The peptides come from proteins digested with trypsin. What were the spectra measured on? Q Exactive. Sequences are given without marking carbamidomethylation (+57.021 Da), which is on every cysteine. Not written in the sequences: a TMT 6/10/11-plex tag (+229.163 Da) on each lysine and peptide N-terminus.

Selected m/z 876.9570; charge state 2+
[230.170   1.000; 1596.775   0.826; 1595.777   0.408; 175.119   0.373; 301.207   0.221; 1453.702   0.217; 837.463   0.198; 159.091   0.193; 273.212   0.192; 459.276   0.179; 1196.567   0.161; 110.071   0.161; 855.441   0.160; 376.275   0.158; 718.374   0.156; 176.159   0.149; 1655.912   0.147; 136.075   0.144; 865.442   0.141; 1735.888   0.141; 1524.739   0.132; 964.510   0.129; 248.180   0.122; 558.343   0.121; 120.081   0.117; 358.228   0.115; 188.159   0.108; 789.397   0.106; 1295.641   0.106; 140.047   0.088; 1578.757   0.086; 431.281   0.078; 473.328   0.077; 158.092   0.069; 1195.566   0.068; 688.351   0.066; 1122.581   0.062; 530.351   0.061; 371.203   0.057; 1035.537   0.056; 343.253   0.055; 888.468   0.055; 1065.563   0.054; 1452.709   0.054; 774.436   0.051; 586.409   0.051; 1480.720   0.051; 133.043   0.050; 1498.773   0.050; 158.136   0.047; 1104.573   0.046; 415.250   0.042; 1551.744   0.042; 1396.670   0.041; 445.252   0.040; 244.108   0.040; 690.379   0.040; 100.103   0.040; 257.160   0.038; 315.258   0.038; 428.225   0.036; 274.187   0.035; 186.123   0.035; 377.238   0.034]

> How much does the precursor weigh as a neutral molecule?
A neutral mass of 1751.899 Da follows from (m/z − 1.00728) × 2.

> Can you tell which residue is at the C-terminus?
Arginine, written R.

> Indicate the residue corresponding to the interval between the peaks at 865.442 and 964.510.
That is a gap of 99.068, so it matches valine (V) (residue mass 99.068).

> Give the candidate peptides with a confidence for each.
1. AGTVCFVTGWGNVR, probability 99%

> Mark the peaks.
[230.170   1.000 intact tag; 1596.775   0.826 unknown; 1595.777   0.408 unknown; 175.119   0.373 y1; 301.207   0.221 b1; 1453.702   0.217 unknown; 837.463   0.198 unknown; 159.091   0.193 imm W; 273.212   0.192 a1; 459.276   0.179 b3; 1196.567   0.161 unknown; 110.071   0.161 unknown; 855.441   0.160 unknown; 376.275   0.158 unknown; 718.374   0.156 b5; 176.159   0.149 unknown; 1655.912   0.147 unknown; 136.075   0.144 unknown; 865.442   0.141 b6; 1735.888   0.141 unknown; 1524.739   0.132 unknown; 964.510   0.129 b7; 248.180   0.122 unknown; 558.343   0.121 b4; 120.081   0.117 imm F; 358.228   0.115 b2; 188.159   0.108 unknown; 789.397   0.106 y7; 1295.641   0.106 unknown; 140.047   0.088 unknown; 1578.757   0.086 unknown; 431.281   0.078 a3; 473.328   0.077 unknown; 158.092   0.069 y1-NH3; 1195.566   0.068 y10; 688.351   0.066 y6; 1122.581   0.062 b9; 530.351   0.061 a4; 371.203   0.057 y3-NH3; 1035.537   0.056 y9; 343.253   0.055 unknown; 888.468   0.055 y8; 1065.563   0.054 b8; 1452.709   0.054 y13; 774.436   0.051 unknown; 586.409   0.051 unknown; 1480.720   0.051 unknown; 133.043   0.050 imm C(cam); 1498.773   0.050 unknown; 158.136   0.047 unknown; 1104.573   0.046 b9-H2O; 415.250   0.042 unknown; 1551.744   0.042 unknown; 1396.670   0.041 unknown; 445.252   0.040 y4; 244.108   0.040 unknown; 690.379   0.040 a5; 100.103   0.040 unknown; 257.160   0.038 y2-NH3; 315.258   0.038 unknown; 428.225   0.036 y4-NH3; 274.187   0.035 y2; 186.123   0.035 unknown; 377.238   0.034 unknown]

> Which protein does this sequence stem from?
Peptidase S1 domain-containing protein (NEMVEDRAFT_v1g112683, A7SBW3), residues 117 to 130.